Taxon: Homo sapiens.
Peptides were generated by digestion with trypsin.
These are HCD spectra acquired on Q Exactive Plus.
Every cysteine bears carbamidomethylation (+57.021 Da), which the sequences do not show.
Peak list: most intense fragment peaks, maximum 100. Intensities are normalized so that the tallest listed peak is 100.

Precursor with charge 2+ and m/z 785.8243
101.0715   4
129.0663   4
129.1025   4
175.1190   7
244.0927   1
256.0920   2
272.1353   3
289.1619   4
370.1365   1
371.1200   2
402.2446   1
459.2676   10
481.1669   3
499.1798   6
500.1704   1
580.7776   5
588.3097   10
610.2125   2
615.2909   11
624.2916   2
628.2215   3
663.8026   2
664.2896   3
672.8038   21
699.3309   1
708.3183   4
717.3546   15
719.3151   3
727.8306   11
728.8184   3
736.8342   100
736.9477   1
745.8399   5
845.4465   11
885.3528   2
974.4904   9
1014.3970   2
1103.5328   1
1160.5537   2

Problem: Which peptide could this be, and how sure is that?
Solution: GADS[Phospho]GEEKEEGINR
Confidence in the match: almost certain, 99%

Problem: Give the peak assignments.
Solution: 101.0715 (a2), 129.0663 (b2), 175.1190 (y1), 244.0927 (b3), 272.1353 (y2-NH3), 289.1619 (y2), 370.1365 (b5-H3PO4), 402.2446 (y3), 459.2676 (y4), 499.1798 (b6-H3PO4), 580.7776 (y10++), 588.3097 (y5), 615.2909 (y11-H3PO4++), 628.2215 (b7-H3PO4), 672.8038 (y12-H3PO4++), 708.3183 (y13-H3PO4++), 717.3546 (y6), 736.8342 (precursor-H3PO4++), 845.4465 (y7), 885.3528 (b9-H3PO4), 974.4904 (y8), 1014.3970 (b10-H3PO4), 1103.5328 (y9), 1160.5537 (y10)

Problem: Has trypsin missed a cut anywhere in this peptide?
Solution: The sequence shows 1: after K8.

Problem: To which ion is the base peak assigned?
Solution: m/z 736.8342, ion precursor-H3PO4++, the whole peptide after loss of phosphoric acid.

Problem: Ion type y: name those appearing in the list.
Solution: y1, y2, y3, y4, y5, y6, y7, y8, y9 and y10.